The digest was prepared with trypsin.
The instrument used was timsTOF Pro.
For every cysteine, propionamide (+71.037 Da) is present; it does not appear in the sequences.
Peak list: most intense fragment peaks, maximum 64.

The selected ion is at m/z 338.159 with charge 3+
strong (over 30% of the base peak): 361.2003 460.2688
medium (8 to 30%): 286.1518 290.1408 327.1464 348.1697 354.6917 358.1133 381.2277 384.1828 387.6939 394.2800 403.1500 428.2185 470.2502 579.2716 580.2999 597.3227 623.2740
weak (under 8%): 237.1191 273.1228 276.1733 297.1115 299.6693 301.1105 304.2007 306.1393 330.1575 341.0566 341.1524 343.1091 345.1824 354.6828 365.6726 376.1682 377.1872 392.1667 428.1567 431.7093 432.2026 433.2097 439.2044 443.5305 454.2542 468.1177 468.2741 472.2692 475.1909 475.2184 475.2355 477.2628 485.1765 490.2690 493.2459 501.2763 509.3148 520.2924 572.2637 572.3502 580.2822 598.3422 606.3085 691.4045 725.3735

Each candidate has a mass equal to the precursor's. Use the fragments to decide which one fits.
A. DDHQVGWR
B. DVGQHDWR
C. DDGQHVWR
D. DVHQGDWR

C (DDGQHVWR). Counting the matched b and y ions gives 1 for A, 1 for B, 4 for C and 1 for D.

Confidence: fairly confident, 90%
What each peak is:
354.6828: y5-NH3²⁺
361.2003: y2
460.2688: y3
580.2999: y4-NH3
597.3227: y4
725.3735: y5